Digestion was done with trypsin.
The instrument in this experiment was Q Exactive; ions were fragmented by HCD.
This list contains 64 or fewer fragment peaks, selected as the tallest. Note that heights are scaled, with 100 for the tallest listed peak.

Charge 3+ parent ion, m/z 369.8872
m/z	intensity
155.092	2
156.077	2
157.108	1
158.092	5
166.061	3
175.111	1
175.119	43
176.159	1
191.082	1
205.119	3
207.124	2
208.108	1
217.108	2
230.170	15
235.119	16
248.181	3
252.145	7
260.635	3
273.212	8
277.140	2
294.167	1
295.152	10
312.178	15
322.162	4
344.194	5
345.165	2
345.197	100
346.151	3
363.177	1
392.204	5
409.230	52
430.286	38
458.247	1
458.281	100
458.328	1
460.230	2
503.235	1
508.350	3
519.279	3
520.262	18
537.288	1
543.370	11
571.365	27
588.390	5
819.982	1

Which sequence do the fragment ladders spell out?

The precursor ion at m/z 369.8872 carries charge 3+, so its neutral mass is 1106.640 Da.

y ions, from the C-terminus, starting at water plus a proton (19.018):
y1 175.119: +156.101 = R
y2 312.178: +137.059 = H
y3 409.230: +97.052 = P
y4 537.288: +128.058 = Q
Going from the last y ion to the whole peptide (MH+): 570.36 = unidentified residues

With a proton (1.007) as the starting point, the b ladder from the N-terminus reads:
b1 345.197: +344.190 = D with the terminal +229.16
b2 458.281: +113.084 = L/I
b3 571.365: +113.084 = L/I

Calculated mass 1106.640 Da; matched peptide [+229.1629]-DLLQPHR. The steps do not tell L from I, so the letters chosen there are not shown by the ladders.

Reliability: 0.99
Interpreted peaks: 157.11 -> y1-H2O | 158.09 -> y1-NH3 | 175.12 -> y1 | 205.12 -> y3 2+ | 207.12 -> internal-PH-CO | 230.17 -> whole tag | 235.12 -> internal-PH | 260.64 -> y4-NH3 2+ | 294.17 -> y2-H2O | 295.15 -> y2-NH3 | 312.18 -> y2 | 345.20 -> b1 | 363.18 -> internal-QPH | 392.20 -> y3-NH3 | 409.23 -> y3 | 430.29 -> a2 | 458.28 -> b2 | 519.28 -> y4-H2O | 520.26 -> y4-NH3 | 537.29 -> y4 | 543.37 -> a3 | 571.37 -> b3